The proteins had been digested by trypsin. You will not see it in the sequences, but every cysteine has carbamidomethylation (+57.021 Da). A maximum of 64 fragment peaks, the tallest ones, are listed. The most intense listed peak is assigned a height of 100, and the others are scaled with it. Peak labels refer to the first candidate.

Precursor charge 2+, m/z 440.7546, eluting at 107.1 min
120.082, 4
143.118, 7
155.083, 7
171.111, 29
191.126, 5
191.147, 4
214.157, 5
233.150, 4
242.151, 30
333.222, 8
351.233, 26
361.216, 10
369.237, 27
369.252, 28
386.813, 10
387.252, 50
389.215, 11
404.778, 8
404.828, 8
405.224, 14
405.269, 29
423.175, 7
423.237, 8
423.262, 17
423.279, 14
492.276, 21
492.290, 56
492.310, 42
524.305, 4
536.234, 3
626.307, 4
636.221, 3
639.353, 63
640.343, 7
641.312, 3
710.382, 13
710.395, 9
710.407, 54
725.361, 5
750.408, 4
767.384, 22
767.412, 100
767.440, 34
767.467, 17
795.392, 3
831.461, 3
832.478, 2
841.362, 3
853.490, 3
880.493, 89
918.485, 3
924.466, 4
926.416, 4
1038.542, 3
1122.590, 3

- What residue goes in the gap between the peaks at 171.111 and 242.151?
  Delta = 71.040; match: alanine (A) (residue mass 71.037).

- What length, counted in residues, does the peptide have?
  A total of 8 residues.

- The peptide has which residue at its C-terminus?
  Arginine, written R.

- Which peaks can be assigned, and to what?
  492.290 is y4, 639.353 is y5 +F, 710.395 is y6 +A, 767.412 is y7 +G, 171.111 is b2 +LG, 242.151 is b3 +A, 389.215 is b4 +F, 143.118 is a2, 214.157 is a3, 880.493 is parent, 120.082 is immonium F

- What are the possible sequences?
  1. LGAFGFLR, probability 95%